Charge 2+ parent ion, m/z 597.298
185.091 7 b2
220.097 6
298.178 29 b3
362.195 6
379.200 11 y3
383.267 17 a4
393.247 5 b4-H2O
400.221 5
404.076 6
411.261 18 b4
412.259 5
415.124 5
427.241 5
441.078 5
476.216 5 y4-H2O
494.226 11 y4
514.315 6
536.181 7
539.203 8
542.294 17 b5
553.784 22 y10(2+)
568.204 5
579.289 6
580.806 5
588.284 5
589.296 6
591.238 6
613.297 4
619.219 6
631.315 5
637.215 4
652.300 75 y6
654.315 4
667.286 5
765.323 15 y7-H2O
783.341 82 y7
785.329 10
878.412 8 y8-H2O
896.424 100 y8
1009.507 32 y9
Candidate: SPIIMGTDMTK
Est. probability: 99%
Modified residues: none
Molecular formula: C50H88N12O17S2
Theoretical neutral mass: 1192.5832 Da
Explained intensity: 77%
Cleavages seen: 7 of 10
From protein: Alpha-galactosidase (CHGG_05660, Q2H6Q5)
Position in protein: 272-282
Taxon: Chaetomium globosum
Measured neutral mass: 1192.581 Da
Order not fixed by the main ion series: G6-T7, M9-K11

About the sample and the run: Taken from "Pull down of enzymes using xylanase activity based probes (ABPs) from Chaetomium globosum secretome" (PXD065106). The sample was obtained from Chaetomium globosum. Secretome reacted with probe 3-Bio or DMSO, acetone precipitated, captured on streptavidin magnetic beads, washed, trypsin digested on beads, EvoTip, timsTOF HT LC-MS/MS. Conditions of this sample: material: secretome; medium: Mandels medium with 10 g/L arabinoxylan; extract: streptavidin bead pull-down, tryptic digest. enzyme=trypsin. The mass spectrometer used for acquisition was timsTOF HT.